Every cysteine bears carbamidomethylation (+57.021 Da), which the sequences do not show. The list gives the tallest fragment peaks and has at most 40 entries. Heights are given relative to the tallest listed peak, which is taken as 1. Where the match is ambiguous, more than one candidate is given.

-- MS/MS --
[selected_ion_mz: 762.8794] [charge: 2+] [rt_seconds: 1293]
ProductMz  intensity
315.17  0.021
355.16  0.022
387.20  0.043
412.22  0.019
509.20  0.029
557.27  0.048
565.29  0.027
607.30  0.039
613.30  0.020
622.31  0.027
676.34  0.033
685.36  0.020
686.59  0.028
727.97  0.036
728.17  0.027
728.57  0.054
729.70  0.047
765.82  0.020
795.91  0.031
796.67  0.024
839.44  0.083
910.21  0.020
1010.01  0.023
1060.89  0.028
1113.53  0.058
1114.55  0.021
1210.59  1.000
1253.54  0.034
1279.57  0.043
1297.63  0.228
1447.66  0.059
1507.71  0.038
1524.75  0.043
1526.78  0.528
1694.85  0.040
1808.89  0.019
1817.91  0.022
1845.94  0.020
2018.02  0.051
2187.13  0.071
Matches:
1) NLSPPLEQCVPDR, probability 0.65
2) none of these, probability 0.35
Precursor neutral mass: 1523.744 Da
Fragment assignments:
m/z 387.20: y3
m/z 412.22: b4
m/z 557.27: y9^2
m/z 1113.53: y9
m/z 1210.59: y10
m/z 1297.63: y11
m/z 1524.75: precursor

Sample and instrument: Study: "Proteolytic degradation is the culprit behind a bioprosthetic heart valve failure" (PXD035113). organism=Homo sapiens. Protease used: trypsin. The instrument in this experiment was maXis.